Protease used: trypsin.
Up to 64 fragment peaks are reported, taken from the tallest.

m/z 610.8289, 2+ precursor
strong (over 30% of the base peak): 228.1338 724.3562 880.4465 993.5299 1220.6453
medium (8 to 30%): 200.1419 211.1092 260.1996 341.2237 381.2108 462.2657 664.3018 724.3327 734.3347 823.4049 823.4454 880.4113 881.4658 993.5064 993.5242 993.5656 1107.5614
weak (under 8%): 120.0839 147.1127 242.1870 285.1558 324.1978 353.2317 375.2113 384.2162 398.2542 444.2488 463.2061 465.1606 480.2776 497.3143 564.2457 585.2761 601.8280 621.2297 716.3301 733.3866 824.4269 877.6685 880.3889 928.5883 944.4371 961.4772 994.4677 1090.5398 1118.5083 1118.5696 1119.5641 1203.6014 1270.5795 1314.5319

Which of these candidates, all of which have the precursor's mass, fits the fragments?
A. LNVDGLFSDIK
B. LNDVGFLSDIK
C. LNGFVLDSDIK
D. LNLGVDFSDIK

D. Counting the matched b and y ions gives 6 for A, 6 for B, 7 for C and 11 for D.

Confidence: almost certain, 99%
Peak annotations:
| m/z | ion |
|---|---|
| 120.0839 | F immonium |
| 147.1127 | y1 |
| 200.1419 | a2 |
| 211.1092 | b2-NH3 |
| 228.1338 | b2 |
| 242.1870 | y2-H2O |
| 260.1996 | y2 |
| 285.1558 | internal-NLG |
| 324.1978 | b3-NH3 |
| 341.2237 | b3 |
| 381.2108 | b4-NH3 |
| 444.2488 | y4-H2O |
| 462.2657 | y4 |
| 480.2776 | b5-NH3 |
| 497.3143 | b5 |
| 601.8280 | prec-H2O^2 |
| 724.3562 | y6 |
| 823.4049 | y7 |
| 880.4465 | y8 |
| 944.4371 | b9-NH3 |
| 961.4772 | b9 |
| 993.5242 | y9 |
| 1090.5398 | y10-NH3 |
| 1107.5614 | y10 |